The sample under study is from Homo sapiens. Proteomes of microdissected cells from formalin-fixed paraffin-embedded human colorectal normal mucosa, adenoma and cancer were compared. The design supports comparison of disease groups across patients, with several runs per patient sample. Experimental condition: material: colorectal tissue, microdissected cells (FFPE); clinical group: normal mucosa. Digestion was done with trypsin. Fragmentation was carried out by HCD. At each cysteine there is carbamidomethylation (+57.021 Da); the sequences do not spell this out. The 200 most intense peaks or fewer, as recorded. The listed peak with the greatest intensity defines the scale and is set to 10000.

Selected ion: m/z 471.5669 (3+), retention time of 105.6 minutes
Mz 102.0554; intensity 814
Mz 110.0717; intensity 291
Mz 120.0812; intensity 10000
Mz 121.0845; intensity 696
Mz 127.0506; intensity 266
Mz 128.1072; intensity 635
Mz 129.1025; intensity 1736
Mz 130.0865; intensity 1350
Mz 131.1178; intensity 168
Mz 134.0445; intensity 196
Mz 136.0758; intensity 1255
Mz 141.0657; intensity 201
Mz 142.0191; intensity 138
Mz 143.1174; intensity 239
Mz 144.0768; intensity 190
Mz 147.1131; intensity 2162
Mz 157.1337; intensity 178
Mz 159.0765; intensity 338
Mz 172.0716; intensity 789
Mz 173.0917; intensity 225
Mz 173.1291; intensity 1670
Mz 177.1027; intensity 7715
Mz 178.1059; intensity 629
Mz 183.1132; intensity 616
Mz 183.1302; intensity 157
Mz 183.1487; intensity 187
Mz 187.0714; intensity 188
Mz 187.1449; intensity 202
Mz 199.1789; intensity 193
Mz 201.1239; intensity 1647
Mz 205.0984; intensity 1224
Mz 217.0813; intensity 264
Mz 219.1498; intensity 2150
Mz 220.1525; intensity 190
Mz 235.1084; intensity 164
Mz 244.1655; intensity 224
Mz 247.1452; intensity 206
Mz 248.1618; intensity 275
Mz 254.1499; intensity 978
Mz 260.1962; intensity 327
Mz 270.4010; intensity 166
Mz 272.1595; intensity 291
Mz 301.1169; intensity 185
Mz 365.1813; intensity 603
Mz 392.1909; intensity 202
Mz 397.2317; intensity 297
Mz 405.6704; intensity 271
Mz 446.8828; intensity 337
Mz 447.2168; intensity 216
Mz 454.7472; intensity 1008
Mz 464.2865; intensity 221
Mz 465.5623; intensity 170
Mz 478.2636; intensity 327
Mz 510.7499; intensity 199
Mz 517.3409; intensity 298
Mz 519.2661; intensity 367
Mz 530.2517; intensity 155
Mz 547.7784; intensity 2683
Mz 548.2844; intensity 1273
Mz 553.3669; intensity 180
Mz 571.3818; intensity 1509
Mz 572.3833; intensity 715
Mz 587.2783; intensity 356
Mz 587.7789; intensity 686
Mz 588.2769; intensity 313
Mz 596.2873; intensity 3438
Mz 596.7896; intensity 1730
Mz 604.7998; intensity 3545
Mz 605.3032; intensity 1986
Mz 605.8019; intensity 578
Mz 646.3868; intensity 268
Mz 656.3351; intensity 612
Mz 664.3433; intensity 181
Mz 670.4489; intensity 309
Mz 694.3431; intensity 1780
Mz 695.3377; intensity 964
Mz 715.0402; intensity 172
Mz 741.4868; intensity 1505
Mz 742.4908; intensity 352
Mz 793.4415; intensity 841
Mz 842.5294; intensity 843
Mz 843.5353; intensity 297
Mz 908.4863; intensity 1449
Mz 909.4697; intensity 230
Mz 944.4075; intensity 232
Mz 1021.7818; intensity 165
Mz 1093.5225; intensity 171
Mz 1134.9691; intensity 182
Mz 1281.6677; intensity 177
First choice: GFNGEDFERLTK, confident
Mods: none; Theoretical neutral mass: 1411.6732 Da; Mass error: +4.0 ppm; Matched intensity: 63%; Bonds covered: 9 of 11; From protein: Consortin (CNST, Q6PJW8); Location: 255-266; Species: Homo sapiens; Stretches of unproven order: G1-F2, R9-L10
Peak identities: y1 at 147.1131, y2 at 248.1618, y4 at 517.3409, y5 at 646.3868, y6^2+ at 397.2317, y7 at 908.4863, y7^2+ at 454.7472, y8^2+ at 519.2661, y9^2+ at 547.7784, y10^2+ at 604.7998, b2 at 205.0984, y1-H2O at 129.1025, y1-NH3 at 130.0865, y8-NH3^2+ at 510.7499, y10-NH3^2+ at 596.2873, a2 at 177.1027, prec-H2O^3+ at 465.5623, int(NG-CO) at 144.0768, int(GE-CO) at 159.0765, int(NG) at 172.0716, int(GE) at 187.0714, int(NGE) at 301.1169, imm(E) at 102.0554, imm(F) at 120.0812, imm(F) isotope at 121.0845, a2 isotope at 178.1059, y9^2+ isotope at 548.2844, y10-NH3^2+ isotope at 596.7896, y10^2+ isotope at 605.3032, y10^2+ 2nd isotope at 605.8019